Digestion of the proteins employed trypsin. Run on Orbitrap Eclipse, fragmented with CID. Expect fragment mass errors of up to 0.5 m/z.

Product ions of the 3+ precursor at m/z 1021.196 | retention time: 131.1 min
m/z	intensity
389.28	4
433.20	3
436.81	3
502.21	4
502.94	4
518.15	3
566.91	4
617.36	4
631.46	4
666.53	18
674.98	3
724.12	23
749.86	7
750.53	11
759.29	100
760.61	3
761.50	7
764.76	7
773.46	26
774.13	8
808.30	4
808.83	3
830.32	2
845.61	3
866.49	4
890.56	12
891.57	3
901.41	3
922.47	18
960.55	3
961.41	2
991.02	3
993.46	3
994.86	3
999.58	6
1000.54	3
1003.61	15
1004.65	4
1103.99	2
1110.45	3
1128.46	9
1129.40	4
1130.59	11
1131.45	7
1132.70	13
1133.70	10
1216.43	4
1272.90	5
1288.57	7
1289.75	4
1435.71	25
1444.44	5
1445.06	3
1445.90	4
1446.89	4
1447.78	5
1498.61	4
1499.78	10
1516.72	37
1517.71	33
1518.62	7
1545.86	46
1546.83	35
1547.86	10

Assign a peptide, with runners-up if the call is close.
1. [TMTpro]-QLAGSELEQADVPMGTGLDDVLETIR - 0.99

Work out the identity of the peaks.
389.28 → y3
433.20 → b1
617.36 → b3
631.46 → y5
666.53 → b10(2+)
724.12 → b11(2+)
759.29 → y14(2+)
761.50 → b5
773.46 → b12(2+)
845.61 → y7
890.56 → b6
891.57 → b6 13C
901.41 → y17(2+)
960.55 → y8
1003.61 → b7
1004.65 → b7 13C
1130.59 → y10
1131.45 → y10 13C
1132.70 → b8
1133.70 → b8 13C
1272.90 → b22(2+)
1288.57 → y12
1289.75 → y12 13C
1435.71 → b25-H2O(2+) or b25-NH3(2+)
1444.44 → b25(2+)
1499.78 → y14-NH3
1516.72 → y14
1517.71 → y14 13C
1545.86 → b12
1546.83 → b12 13C